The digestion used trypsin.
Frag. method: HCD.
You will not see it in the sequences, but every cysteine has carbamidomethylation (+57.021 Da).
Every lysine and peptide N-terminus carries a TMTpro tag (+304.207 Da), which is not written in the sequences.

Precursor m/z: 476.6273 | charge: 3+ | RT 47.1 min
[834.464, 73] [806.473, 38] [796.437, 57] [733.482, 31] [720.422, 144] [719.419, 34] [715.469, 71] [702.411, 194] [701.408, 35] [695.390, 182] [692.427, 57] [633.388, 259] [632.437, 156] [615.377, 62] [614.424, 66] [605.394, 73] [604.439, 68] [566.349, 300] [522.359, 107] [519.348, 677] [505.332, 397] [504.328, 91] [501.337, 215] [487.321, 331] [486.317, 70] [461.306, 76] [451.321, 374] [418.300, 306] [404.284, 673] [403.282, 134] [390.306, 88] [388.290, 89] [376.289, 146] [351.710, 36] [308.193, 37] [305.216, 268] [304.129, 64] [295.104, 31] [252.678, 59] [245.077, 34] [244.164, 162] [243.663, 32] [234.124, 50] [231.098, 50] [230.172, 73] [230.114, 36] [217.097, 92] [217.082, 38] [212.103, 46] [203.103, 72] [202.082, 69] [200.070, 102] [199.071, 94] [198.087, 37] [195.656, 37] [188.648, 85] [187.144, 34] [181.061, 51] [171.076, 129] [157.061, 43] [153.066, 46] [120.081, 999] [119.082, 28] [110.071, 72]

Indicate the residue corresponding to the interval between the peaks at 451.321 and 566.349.
That is a gap of 115.028, so it matches aspartate (D) (residue mass 115.027).

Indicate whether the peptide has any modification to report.
No modification to report.

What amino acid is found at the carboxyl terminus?
Lysine, K.

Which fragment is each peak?
305.216: intact tag
390.306: a1
418.300: b1
451.321: y1
501.337: b2-H2O
519.348: b2
566.349: y2
604.439: a3
614.424: b3-H2O
632.437: b3
695.390: y3
715.469: b4-H2O
733.482: b4
796.437: y4

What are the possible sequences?
  LTLTEDK - 99%

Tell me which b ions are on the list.
b1, b2, b3 and b4.

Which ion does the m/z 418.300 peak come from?
The peak at m/z 418.300 comes from b1, that is, the first residue (L), charge 1+.

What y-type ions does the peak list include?
y1, y2, y3 and y4.